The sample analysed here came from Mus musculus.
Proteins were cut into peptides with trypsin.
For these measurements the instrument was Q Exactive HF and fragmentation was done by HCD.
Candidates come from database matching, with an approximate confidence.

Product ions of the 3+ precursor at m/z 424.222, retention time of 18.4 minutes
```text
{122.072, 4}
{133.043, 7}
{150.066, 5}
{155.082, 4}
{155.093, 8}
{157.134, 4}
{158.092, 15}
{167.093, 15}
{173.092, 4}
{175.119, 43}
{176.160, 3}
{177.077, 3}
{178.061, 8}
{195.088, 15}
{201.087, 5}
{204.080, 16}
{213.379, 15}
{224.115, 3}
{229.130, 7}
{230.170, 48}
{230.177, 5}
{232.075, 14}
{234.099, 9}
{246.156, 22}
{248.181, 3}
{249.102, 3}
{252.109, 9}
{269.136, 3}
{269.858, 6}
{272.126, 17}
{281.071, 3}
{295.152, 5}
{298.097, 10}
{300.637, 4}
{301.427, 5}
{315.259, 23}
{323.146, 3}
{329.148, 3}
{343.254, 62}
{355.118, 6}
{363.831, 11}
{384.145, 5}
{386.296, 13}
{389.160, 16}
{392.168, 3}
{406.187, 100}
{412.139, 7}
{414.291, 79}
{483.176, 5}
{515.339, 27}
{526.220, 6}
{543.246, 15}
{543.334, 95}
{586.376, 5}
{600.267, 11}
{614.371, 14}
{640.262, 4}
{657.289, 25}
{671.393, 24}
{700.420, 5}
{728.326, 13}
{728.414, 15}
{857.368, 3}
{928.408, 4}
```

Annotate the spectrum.
y1 at 175.119, y2 at 246.156, y3 at 406.187, y4 at 543.246, y4++ at 272.126, y5 at 600.267, y5++ at 300.637, y6 at 657.289, y6++ at 329.148, y7 at 728.326, y8 at 857.368, y9 at 928.408, b1 at 343.254, b2 at 414.291, b3 at 543.334, b4 at 614.371, b5 at 671.393, b6 at 728.414, y1-NH3 at 158.092, y2-NH3 at 229.130, y3-NH3 at 389.160, y4-NH3 at 526.220, y6-NH3 at 640.262, a1 at 315.259, a2 at 386.296, a3 at 515.339, a4 at 586.376, a6 at 700.420, internal-GH-CO at 167.093, internal-AE-CO at 173.092, internal-GH at 195.088, internal-AE at 201.087, internal-C[+57.0215]A-CO at 204.080, internal-C[+57.0215]A at 232.075, internal-GGH at 252.109, internal-HC[+57.0215] at 298.097, internal-AGGH at 323.146, internal-GHC[+57.0215] at 355.118, internal-GGHC[+57.0215] at 412.139, C(cam) immonium at 133.043, whole tag at 230.170

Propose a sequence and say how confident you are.
[+229.1629]-LAEAGGHC[+57.0215]AR, 99%

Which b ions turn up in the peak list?
b1, b2, b3, b4, b5 and b6.

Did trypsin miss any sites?
There are none.

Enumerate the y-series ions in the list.
y1, y2, y3, y4, y5, y6, y7, y8 and y9.